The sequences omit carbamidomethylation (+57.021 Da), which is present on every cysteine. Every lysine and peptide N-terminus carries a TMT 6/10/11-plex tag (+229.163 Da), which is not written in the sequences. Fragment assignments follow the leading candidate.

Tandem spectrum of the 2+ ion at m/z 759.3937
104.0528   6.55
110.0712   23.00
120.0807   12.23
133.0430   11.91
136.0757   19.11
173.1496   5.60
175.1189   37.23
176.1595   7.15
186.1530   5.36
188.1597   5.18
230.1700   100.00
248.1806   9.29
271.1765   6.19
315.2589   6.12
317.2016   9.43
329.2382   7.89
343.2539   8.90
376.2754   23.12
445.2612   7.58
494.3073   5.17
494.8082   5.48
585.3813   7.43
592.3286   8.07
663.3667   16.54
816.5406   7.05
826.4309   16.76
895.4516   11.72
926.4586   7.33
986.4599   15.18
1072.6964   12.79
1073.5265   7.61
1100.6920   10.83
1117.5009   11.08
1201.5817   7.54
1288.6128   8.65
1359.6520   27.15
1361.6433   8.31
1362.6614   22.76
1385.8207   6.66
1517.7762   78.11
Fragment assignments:
ion	m/z
y1	175.1189
y7	926.4586
y8	1073.5265
y9	1201.5817
b1	317.2016
b2	445.2612
b3	592.3286
b4	663.3667
b5	826.4309
b6	986.4599
b7	1117.5009
y2-NH3	271.1765
precursor	1517.7762
imm M	104.0528
imm F	120.0807
imm C(cam)	133.0430
imm Y	136.0757
cleaved tag	230.1700
Top hit: SQFAYCMLIR, probability 99%
Mods: only the fixed ones
Share of listed intensity explained: 62%
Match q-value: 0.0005
Taxon: Homo sapiens
Observed mass: 1516.773 Da

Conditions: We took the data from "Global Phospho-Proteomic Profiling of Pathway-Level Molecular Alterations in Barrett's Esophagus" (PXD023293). Origin (species): Homo sapiens. Sample conditions: material: esophageal biopsy; multiplexed: Barrett's esophagus, paired adjacent normal and non-Barrett's control biopsies. The proteins underwent trypsin digestion. The experiment used Q Exactive HF-X as its mass spectrometer. The peak lists were processed by MaxQuant, which moves fragments of known charge to their 1+ m/z.